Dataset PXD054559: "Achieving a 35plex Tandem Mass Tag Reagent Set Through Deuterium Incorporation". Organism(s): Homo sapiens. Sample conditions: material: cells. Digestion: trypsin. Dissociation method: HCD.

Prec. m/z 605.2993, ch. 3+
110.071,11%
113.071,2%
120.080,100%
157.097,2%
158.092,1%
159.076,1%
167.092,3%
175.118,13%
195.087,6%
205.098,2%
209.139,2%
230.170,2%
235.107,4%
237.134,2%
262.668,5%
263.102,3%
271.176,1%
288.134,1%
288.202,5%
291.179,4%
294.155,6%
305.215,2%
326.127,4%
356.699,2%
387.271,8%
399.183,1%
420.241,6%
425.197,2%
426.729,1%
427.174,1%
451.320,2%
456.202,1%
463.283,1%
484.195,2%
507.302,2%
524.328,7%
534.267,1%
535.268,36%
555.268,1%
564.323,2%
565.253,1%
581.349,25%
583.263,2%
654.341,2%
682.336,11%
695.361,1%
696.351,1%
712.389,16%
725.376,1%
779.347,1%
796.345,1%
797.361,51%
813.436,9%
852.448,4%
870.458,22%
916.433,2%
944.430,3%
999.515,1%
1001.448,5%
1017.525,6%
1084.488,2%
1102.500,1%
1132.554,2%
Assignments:
m/z 175.118: y1 +R
m/z 288.202: y2 +I
m/z 387.271: y3 +V
m/z 524.328: y4 +H
m/z 262.668: y4 2+
m/z 581.349: y5 +G
m/z 291.179: y5 2+
m/z 712.389: y6 +M
m/z 356.699: y6 2+
m/z 813.436: y7 +T
m/z 870.458: y8 +G
m/z 1017.525: y9 +F
m/z 1132.554: y10 +D
m/z 420.241: b1 +(+304.21)-D
m/z 535.268: b2 +D
m/z 682.336: b3 +F
m/z 797.361: b4 +D
m/z 944.430: b5 +F
m/z 1001.448: b6 +G
m/z 1102.500: b7 +T
m/z 158.092: y1-NH3
m/z 271.176: y2-NH3
m/z 507.302: y4-NH3
m/z 564.323: y5-NH3
m/z 695.361: y6-NH3
m/z 852.448: y8-H2O
m/z 426.729: y8-H2O 2+
m/z 999.515: y9-H2O
m/z 779.347: b4-H2O
m/z 1084.488: b7-H2O
m/z 654.341: a3
m/z 916.433: a5
m/z 159.076: internal GT
m/z 167.092: internal GH-CO
m/z 195.087: internal GH
m/z 205.098: internal FG
m/z 209.139: internal HV-CO
m/z 235.107: internal DF-CO
m/z 237.134: internal HV
m/z 263.102: internal DF
m/z 294.155: internal GHV
m/z 326.127: internal MGH
m/z 425.197: internal MGHV
m/z 427.174: internal TMGH
m/z 110.071: imm(H)
m/z 120.080: imm(F)
m/z 305.215: intact tag
Possible sequences:
1) (+304.21)-DDFDFGTMGHVIR (confidence 0.99)
Molecular formula: C74[13C]7H121N19[15N]2O24S | Calculated monoisotopic mass: 1812.8790 Da | Error: -1.6 ppm | Matched intensity: 94% | Bonds covered: 12 of 12 | Stretches of unproven order: none